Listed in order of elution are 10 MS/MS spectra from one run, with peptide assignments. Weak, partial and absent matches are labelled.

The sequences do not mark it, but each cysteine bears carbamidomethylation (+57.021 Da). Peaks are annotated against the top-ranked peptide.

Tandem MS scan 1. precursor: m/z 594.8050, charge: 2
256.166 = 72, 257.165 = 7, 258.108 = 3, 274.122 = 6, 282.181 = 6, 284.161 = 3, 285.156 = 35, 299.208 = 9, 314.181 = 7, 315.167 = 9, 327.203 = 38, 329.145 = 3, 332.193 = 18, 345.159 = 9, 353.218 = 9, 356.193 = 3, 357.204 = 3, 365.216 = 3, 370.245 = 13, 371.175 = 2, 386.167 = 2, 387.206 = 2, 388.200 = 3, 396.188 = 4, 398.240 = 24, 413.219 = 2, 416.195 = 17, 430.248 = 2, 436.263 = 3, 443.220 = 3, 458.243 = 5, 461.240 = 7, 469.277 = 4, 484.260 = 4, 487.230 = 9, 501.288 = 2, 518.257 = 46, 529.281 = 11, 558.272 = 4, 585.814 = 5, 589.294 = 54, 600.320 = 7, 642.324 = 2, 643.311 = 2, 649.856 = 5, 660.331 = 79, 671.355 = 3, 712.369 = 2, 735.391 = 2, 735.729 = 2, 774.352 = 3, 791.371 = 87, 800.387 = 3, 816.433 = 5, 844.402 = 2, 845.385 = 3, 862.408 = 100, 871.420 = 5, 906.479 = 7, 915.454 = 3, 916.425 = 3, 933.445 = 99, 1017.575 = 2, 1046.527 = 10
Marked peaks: no ion series assigned
Hits: no confident match
Observed mass: 1187.595 Da

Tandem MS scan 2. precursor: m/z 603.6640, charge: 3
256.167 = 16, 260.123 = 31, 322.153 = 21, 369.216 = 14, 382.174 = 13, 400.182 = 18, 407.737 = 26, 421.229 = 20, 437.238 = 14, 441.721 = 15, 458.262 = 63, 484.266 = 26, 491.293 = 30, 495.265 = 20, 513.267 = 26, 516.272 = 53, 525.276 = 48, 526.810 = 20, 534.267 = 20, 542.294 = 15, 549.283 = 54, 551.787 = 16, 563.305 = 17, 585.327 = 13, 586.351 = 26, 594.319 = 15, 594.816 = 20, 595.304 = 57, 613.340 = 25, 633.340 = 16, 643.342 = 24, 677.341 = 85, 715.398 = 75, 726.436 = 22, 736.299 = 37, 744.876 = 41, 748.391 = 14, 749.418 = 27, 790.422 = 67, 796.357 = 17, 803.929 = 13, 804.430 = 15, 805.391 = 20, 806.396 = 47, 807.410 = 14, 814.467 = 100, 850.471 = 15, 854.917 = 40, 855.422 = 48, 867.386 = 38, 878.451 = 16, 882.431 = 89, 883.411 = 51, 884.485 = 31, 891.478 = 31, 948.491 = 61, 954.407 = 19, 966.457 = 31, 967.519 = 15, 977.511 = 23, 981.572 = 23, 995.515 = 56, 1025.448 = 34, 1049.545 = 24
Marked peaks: no ion series assigned
Hits: unknown
Observed mass: 1807.970 Da
Part of the spectrum fits: SATGTLQQVM(+15.99)R (2+), giving b3 260.12, y2 322.15, y4 549.28, y5 677.34, y6 790.42, y7 891.48, y8 948.49, y9 1049.55

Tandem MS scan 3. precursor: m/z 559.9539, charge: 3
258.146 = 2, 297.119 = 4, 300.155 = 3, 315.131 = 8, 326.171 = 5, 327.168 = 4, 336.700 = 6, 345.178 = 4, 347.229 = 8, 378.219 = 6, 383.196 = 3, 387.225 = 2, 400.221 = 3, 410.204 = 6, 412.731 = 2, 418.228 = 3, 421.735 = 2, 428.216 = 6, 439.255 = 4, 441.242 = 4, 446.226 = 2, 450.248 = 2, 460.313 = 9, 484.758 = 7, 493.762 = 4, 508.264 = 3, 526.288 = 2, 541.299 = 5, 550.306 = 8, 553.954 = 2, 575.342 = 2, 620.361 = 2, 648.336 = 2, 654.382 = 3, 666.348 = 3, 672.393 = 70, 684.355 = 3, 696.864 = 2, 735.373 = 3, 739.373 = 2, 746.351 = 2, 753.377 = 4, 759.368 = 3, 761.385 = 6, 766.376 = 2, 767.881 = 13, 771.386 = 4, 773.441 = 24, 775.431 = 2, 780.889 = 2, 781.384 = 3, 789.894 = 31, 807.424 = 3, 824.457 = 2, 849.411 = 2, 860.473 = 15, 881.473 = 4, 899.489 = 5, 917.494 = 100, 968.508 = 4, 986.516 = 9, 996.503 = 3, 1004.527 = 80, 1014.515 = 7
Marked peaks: no ion series assigned
Hits: none found
Observed mass: 1676.840 Da
Part of the spectrum fits: LSGSTPDLLSK (2+), giving b3 258.15, b4 345.18, y3 347.23, b5 446.23, y4 460.31, y5 575.34, y6 672.39, b8 771.39, y7 773.44, y8 860.47, y9 917.49, y10 1004.53

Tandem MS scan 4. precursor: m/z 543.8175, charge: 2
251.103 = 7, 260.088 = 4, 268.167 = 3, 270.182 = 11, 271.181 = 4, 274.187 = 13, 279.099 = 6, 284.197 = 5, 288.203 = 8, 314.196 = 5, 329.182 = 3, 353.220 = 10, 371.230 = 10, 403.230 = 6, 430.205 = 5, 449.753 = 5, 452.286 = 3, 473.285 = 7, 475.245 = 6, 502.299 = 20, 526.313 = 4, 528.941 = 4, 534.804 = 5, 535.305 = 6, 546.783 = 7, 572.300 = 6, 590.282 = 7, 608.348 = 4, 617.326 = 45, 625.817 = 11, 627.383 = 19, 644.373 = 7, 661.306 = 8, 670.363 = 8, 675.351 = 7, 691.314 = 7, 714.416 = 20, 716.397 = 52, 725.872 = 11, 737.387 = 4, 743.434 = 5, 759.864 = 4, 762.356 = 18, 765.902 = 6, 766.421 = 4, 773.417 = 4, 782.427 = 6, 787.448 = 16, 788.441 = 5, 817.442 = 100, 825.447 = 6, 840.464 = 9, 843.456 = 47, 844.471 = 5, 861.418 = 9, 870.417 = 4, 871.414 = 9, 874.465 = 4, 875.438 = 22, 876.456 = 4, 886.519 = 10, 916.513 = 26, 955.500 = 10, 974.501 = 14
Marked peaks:
716.40  y6
787.45  y7 +A
886.52  y8 +V
371.23  b4
526.31  y4-H2O
353.22  b4-H2O
534.80  prec-H2O²⁺
535.31  prec-NH3²⁺
Hits: {"SLVATALHFK": "25%"}
Observed mass: 1085.620 Da
Probably mixed in: VLLTADGGWR (2+), giving y4 475.25, y6 661.31, y7 762.36, y8 875.44

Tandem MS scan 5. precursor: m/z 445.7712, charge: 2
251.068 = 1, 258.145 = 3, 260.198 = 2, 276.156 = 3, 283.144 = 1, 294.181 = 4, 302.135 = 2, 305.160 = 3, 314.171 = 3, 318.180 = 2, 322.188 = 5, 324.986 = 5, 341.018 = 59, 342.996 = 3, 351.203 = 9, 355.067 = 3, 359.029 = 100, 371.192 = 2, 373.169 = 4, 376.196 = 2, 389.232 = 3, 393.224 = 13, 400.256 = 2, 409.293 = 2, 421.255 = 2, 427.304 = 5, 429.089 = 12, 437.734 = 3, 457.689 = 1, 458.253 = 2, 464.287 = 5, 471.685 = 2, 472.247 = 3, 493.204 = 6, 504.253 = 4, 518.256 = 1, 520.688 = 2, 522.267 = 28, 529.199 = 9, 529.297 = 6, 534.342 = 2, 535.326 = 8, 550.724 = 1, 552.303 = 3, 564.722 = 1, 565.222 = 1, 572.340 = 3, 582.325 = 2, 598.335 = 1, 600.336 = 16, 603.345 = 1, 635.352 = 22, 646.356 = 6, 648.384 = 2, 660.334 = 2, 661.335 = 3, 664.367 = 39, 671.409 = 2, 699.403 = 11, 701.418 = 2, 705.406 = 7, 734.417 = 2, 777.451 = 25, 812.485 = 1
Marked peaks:
294.18  y2 +FK
351.20  y3 +G
464.29  y4 +L
535.33  y5 +A
664.37  y6 +E
777.45  y7 +L
389.23  y7²⁺
646.36  y6-H2O
314.17  int. LEA
318.18  int. LGF
371.19  int. EALG
Hits: {"ILEALGFK": "98%"}
Chemical formula: C43H71N9O11; Theoretical neutral mass: 889.5273 Da; Intensity explained: 22%; Observed mass: 889.528 Da
Probably mixed in: KVTAEAVIEAFR (3+), giving y2 322.19, y3 393.22, b4 400.26, y4 522.27, b5 529.30, b6 600.34, y5 635.35, b7 699.40, y6 734.42, b8 812.49

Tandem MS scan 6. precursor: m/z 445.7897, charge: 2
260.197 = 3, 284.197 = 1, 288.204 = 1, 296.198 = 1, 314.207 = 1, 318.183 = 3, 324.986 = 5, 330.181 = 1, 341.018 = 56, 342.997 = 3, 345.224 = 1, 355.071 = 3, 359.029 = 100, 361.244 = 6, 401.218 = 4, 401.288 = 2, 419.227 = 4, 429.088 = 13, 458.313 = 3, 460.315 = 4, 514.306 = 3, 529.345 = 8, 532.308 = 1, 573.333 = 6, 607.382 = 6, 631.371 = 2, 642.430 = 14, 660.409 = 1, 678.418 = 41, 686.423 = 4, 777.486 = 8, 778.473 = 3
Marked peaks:
607.38  y5
678.42  y6 +A
777.49  y7 +V
284.20  b3 +LVA
314.21  y3-NH3
Hits: {"LVAYLIAK": "50%"}
Observed mass: 889.565 Da

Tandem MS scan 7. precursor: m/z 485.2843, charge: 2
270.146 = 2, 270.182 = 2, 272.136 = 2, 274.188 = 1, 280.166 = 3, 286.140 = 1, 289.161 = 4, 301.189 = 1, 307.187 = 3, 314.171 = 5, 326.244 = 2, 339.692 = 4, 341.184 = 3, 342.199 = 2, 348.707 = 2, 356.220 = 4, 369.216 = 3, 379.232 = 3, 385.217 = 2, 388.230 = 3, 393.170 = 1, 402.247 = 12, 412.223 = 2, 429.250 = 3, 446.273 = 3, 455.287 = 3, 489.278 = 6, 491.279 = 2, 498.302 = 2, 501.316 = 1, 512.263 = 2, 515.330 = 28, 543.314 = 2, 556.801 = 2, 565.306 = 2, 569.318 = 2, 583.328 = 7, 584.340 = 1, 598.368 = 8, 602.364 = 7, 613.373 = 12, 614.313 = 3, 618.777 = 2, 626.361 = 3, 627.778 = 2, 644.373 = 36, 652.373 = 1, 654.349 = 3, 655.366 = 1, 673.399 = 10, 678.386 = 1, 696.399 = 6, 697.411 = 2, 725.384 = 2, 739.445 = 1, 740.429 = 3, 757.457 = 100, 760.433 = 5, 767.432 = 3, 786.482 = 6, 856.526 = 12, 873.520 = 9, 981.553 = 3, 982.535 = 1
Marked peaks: no ion series assigned
Hits: no peptide assigned
Observed mass: 968.554 Da
Part of the spectrum fits: LVLELLNR (2+), giving y2 289.16, b3 326.24, y3 402.25, b4 455.29, y4 515.33, y5 644.37, y6 757.46, y7 856.53

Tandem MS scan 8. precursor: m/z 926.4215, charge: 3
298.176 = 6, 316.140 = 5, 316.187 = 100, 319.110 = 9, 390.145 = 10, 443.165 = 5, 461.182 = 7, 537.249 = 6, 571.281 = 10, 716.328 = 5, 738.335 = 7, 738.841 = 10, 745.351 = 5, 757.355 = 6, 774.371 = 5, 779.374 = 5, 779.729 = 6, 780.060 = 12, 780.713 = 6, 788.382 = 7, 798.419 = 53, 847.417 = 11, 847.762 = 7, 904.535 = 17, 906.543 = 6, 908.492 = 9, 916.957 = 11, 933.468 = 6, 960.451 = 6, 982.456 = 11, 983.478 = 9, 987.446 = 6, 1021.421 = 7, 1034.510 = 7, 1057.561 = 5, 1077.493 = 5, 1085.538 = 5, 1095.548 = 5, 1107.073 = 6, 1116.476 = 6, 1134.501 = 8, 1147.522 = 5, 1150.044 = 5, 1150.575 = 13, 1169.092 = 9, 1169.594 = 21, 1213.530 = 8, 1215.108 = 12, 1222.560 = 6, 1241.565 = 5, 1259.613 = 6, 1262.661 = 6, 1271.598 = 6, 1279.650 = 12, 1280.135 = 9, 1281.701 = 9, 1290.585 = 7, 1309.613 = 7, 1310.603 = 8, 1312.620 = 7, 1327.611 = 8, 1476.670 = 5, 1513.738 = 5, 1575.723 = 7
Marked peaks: no ion series assigned
Hits: unidentified
Observed mass: 2776.243 Da

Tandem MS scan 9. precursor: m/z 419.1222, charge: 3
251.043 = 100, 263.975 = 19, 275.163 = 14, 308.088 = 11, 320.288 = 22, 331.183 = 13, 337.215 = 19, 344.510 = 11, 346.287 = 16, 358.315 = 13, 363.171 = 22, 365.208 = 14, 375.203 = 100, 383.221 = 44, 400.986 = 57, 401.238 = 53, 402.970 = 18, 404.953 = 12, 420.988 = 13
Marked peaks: no ion series assigned
Hits: unknown
Observed mass: 1254.345 Da

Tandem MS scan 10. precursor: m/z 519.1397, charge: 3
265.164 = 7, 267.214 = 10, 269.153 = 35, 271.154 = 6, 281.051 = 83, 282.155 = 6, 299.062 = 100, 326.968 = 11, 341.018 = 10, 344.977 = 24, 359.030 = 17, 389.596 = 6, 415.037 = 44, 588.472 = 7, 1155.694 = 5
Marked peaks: no ion series assigned
Hits: no confident match
Observed mass: 1554.397 Da

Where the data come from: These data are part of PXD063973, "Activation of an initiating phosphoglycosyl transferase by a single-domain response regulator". The sample was sourced from Myxococcus xanthus DK 1622. Recorded for this sample: strain: DK1622 background; material: cells. Peptides were generated by digestion with trypsin. MS2 spectra: HCD, acquired on Orbitrap Exploris 480.